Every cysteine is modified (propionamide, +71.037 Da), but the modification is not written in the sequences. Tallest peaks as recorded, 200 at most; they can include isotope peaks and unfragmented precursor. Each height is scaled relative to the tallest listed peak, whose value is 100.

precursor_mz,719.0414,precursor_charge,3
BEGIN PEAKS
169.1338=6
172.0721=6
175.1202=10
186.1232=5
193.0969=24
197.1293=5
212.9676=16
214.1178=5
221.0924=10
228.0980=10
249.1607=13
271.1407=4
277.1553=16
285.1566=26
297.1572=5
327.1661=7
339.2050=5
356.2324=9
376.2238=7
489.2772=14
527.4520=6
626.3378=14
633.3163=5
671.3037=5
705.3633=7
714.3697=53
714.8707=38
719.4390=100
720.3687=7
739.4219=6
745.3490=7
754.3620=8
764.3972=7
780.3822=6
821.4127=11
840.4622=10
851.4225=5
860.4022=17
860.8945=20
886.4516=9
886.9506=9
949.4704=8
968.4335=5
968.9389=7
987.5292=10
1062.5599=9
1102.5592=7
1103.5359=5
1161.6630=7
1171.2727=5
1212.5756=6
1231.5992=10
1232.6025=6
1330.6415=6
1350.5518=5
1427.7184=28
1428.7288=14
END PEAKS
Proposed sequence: IGNVASSVPVEDFTIHGGLSR
Conf.: confident
Close rivals: none found
Chemical formula: C94H151N27O31; Theoretical neutral mass: 2154.1069 Da; Mass error: -2.1 ppm; Explained intensity: 40%; Bonds covered: 11 of 20; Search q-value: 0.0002; Neutral mass: 2154.102 Da; Termini: one end was not made by the enzyme
Annotated peaks: 175.1202 = y1 +R | 489.2772 = y5 | 626.3378 = y6 +H | 739.4219 = y7 +I | 840.4622 = y8 +T | 987.5292 = y9 +F | 1102.5592 = y10 +D | 1231.5992 = y11 +E | 1427.7184 = y13 +PV | 714.3697 = y13²⁺ | 886.4516 = y17²⁺ | 285.1566 = b3 +IGN | 705.3633 = y13-H2O²⁺ | 271.1407 = GNV internal | 714.8707 = y13²⁺ M+1 | 886.9506 = y17²⁺ M+1 | 1232.6025 = y11 M+1 | 1428.7288 = y13 M+1

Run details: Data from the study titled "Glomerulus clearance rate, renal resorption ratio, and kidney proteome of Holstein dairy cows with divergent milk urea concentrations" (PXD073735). The sample material stems from Bos taurus. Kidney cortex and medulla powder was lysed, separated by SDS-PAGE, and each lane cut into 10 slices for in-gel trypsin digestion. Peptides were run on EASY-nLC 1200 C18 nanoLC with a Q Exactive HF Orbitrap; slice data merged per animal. The sample was digested using trypsin. Spectra from Q Exactive HF.